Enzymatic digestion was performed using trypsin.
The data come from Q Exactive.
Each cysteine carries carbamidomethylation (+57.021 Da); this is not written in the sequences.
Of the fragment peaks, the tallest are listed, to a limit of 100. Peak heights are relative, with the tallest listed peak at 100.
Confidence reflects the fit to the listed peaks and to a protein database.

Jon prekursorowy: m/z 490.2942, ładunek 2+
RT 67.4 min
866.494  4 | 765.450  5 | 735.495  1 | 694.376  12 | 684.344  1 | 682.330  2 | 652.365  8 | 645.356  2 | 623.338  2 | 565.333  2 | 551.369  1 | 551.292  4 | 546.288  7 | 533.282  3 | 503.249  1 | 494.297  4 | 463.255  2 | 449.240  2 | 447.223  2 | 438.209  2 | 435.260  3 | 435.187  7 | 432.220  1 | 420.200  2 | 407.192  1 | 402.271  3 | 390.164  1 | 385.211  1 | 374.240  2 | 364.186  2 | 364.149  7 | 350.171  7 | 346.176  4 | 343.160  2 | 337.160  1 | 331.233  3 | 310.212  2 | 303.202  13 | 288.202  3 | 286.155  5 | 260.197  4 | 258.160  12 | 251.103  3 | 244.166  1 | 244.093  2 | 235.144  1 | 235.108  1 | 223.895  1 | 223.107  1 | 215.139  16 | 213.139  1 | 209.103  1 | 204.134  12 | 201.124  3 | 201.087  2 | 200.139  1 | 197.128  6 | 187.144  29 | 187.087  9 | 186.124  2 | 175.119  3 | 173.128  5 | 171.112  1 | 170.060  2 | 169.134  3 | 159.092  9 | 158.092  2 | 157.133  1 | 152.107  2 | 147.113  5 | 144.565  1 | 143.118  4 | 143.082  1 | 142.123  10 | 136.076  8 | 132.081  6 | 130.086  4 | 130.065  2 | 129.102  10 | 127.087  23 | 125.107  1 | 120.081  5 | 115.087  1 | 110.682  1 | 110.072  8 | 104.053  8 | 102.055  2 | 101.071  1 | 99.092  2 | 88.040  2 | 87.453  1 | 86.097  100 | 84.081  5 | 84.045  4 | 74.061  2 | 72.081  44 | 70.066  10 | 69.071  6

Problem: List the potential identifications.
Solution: ITISYVVGK
Reliability: near certain, 99%
Competing matches: -

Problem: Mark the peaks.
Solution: Imm-V 72.081, Imm-T 74.061, Imm-K-NH3 84.081, Imm-L/I 86.097, y1-H2O 129.102, y1-NH3 130.086, Imm-Y 136.076, y1 147.113, internal IS-CO 173.128, y2-H2O 186.124, a2 187.144, b2-H2O 197.128, internal IS 201.124, y2 204.134, b2 215.139, internal SY-CO 223.107, internal SY 251.103, y3 303.202, b3-H2O 310.212, internal ISY-H2O 346.176, internal SYV 350.171, internal ISY 364.186, y4 402.271, internal SYVV 449.240, internal ISYV 463.255, y5 565.333, y6 652.365, y7 765.450, y8 866.494

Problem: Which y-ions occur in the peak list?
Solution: y1, y2, y3, y4, y5, y6, y7 and y8.

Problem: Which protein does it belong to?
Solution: Alpha-2-macroglobulin (LOC127362163, A0A8P4KEH9), residues 349 to 357; it is shared, with other genes numbering 10.

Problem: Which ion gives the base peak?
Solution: The peak at m/z 86.097 belongs to Imm-L/I, i.e. the immonium ion of leucine or isoleucine.